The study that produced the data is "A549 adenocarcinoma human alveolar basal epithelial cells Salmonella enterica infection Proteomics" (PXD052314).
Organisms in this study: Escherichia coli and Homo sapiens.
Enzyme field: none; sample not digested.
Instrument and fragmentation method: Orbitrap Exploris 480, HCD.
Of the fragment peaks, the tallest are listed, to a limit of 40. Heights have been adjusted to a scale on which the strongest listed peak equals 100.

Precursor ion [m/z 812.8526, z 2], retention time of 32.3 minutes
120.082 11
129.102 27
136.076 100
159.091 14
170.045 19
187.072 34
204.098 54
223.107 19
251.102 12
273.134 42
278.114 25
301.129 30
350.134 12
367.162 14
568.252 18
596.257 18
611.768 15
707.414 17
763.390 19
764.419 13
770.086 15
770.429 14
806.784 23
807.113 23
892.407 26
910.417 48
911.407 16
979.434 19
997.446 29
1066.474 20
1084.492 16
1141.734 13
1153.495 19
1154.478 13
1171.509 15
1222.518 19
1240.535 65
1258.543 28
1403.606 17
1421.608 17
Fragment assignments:
| m/z | ion |
|---|---|
| 204.098 | y2 +NA |
| 367.162 | y3 +Y |
| 301.129 | b2 +NW |
| 596.257 | b5 +TGH |
| 910.417 | b9 |
| 997.446 | b10 +S |
| 1171.509 | b12 +SS |
| 1258.543 | b13 +S |
| 1421.608 | b14 +Y |
| 187.072 | y2-NH3 |
| 350.134 | y3-NH3 |
| 892.407 | b9-H2O |
| 979.434 | b10-H2O |
| 1066.474 | b11-H2O |
| 1153.495 | b12-H2O |
| 1154.478 | b12-NH3 |
| 1240.535 | b13-H2O |
| 1403.606 | b14-H2O |
| 273.134 | a2 |
| 223.107 | int SY-CO |
| 251.102 | int SY |
| 278.114 | int YN |
| 136.076 | imm. Y |
| 159.091 | imm. W |
Likeliest peptide: NWTGHGGTVSSSSYNA, 0.99
Mods: none | Monoisotopic mass: 1623.6914 Da | Mass error: -0.4 ppm | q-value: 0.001 | Observed mass: 1623.691 Da | Order not fixed by the main ion series: N1-W2, T3-H5, G6-V9, N15-A16